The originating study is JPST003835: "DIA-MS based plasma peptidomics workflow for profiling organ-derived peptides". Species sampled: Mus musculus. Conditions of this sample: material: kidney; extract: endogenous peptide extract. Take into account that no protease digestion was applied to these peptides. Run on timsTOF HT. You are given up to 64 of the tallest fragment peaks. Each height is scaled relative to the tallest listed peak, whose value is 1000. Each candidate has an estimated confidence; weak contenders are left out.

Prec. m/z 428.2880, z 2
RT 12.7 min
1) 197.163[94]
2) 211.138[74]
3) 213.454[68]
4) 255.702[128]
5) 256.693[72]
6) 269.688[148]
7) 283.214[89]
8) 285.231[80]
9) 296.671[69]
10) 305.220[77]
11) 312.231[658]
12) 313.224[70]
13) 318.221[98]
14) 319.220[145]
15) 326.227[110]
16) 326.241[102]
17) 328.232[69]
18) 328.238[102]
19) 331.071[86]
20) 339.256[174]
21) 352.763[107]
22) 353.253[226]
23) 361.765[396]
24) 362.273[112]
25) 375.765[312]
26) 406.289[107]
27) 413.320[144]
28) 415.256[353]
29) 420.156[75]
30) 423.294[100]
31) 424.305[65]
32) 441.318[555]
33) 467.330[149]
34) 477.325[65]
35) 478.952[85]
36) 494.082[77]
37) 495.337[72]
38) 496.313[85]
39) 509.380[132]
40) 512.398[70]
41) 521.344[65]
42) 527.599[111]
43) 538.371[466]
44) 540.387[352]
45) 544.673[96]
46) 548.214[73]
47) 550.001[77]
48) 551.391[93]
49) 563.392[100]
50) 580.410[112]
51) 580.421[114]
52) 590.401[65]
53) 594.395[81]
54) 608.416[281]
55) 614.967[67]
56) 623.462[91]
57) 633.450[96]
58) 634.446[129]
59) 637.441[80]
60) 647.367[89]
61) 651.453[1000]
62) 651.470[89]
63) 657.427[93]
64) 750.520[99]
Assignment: AKKIPIVS - highly likely, 90%
Precursor error: +2.9 ppm; Matched intensity: 39%; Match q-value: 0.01; Protein match: Na(+)/H(+) exchange regulatory cofactor NHE-RF3 (Pdzk1, Q9JIL4); Protein's organism: Mus musculus; Measured neutral mass: 854.561 Da; Residues the ladder does not order: A1-K3
Peak assignments: y4 415.26, b3 328.23, b4 441.32, b5 538.37, b5++ 269.69, b6 651.45, b6++ 326.23, b7 750.52, b7++ 375.77, b5-NH3 521.34, b6-H2O 633.45, a4 413.32, a6 623.46, IPIV internal 423.29, KKIP internal 467.33